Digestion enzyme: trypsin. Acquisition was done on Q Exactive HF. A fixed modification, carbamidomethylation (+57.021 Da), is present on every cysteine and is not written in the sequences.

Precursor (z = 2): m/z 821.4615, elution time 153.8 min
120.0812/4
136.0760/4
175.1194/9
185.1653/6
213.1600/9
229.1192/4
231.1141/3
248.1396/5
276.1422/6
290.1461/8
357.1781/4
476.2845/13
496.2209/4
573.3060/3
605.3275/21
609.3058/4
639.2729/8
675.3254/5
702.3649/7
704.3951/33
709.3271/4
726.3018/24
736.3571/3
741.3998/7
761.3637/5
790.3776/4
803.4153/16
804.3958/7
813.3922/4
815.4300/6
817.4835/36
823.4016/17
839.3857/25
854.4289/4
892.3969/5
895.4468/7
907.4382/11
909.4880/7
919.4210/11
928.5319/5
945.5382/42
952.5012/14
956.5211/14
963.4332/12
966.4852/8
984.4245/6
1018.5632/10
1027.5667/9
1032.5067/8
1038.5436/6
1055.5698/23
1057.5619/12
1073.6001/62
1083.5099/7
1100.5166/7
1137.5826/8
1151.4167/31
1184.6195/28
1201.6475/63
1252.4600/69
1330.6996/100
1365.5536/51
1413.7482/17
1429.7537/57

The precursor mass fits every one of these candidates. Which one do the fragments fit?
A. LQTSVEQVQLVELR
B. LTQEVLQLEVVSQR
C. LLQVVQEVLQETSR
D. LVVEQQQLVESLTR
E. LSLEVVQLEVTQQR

D, LVVEQQQLVESLTR. Matches among the b and y ions: 1 for A, 1 for B, 1 for C, 10 for D and 1 for E.

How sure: confident
Explained peaks: 175.1194: y1, 185.1653: a2, 213.1600: b2, 229.1192: int VE, 357.1781: int VEQ, 476.2845: y4, 605.3275: y5, 704.3951: y6, 817.4835: y7, 945.5382: y8, 1073.6001: y9, 1184.6195: y10-NH3, 1201.6475: y10, 1330.6996: y11